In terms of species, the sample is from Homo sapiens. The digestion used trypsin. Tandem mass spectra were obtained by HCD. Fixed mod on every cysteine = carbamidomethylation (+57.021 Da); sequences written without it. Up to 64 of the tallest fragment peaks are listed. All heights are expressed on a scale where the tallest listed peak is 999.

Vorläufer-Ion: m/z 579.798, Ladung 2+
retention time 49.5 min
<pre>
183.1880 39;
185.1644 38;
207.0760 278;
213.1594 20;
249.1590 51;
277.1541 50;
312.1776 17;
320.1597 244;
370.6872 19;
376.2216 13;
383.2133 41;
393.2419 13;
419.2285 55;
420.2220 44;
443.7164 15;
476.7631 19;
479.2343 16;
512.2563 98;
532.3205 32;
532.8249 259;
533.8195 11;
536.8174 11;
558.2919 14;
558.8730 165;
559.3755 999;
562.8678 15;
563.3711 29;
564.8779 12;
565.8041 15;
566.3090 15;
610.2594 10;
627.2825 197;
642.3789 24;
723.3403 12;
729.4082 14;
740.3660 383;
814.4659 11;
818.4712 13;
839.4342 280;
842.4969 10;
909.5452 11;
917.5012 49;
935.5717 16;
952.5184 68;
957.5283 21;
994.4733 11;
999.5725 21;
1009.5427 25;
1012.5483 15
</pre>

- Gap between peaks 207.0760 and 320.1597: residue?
  Gap 113.0837: leucine or isoleucine (L/I), residue mass 113.0841.

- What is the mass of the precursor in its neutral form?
  The expression (m/z − 1.00728) × 2 evaluates to 1157.581 Da.

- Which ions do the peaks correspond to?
  312.1776 y2+ +HR, 383.2133 y3+ +A, 512.2563 y4+ +E, 627.2825 y5+ +D, 740.3660 y6+ +I, 370.6872 y6++, 839.4342 y7+ +V, 420.2220 y7++, 952.5184 y8+ +L, 476.7631 y8++, 207.0760 b1+ +[+43.0058]-Y, 320.1597 b2+ +L, 419.2285 b3+ +V, 610.2594 y5-NH3+, 723.3403 y6-NH3+, 185.1644 internal LV-CO, 213.1594 internal LV

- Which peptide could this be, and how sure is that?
  [+43.0058]-YLVIDEAHR
Estimated probability: 0.99
Lower-ranked matches: none found

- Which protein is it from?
  SWI/SNF-related matrix-associated actin-dependent regulator of chromatin subfamily A member 5 (SMARCA5, O60264), residues 304 to 312 (other genes whose proteins hold it: 1).

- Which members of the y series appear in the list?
  y2, y3, y4, y5, y6, y7 and y8.